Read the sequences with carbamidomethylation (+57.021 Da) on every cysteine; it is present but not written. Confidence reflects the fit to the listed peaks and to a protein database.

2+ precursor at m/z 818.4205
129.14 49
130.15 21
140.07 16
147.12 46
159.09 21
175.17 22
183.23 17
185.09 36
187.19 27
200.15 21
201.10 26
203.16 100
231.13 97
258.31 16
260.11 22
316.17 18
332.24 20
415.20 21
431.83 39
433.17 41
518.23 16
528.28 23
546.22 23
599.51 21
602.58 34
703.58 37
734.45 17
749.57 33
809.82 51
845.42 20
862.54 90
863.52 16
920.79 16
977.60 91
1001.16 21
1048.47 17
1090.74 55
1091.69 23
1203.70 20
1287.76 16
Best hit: TESDLLDIRNFGQK 99%
Modifications: none
Elemental formula: C70H114N20O25
Precursor mass error: +0.0 ppm
Intensity explained: 72%
Bond coverage: 8 of 13
Protein match: DNA-directed RNA polymerase subunit alpha (rpoA, A0QSL8)
Residues: 279-292
Precursor neutral mass: 1634.826 Da
Order not fixed by the main ion series: T1-E2, S3-D4, R9-F11, G12-Q13
Explained peaks: 129.14 y1-H2O+, 147.12 y1+, 203.16 a2+, 231.13 b2+, 332.24 y3+, 415.20 b4-H2O+, 431.83 y7++, 433.17 b4+, 518.23 a5+, 528.28 b5-H2O+, 546.22 b5+, 602.58 y10++, 703.58 y12++, 749.57 y6+, 809.82 parent-H2O++, 845.42 y7-NH3+, 862.54 y7+, 863.52 y7+ isotope, 977.60 y8+, 1090.74 y9+, 1091.69 y9+ isotope, 1203.70 y10+

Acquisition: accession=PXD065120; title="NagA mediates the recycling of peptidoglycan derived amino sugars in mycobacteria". The sample derives from Mycolicibacterium smegmatis. Recorded for this sample: material: whole cells; medium: Middlebrook 7H9; time: mid-exponential phase (OD600 0.8); genotype: wild type. The proteins underwent trypsin digestion. Run on Orbitrap Fusion. Fragment masses are of low resolution, good to about 0.5 m/z.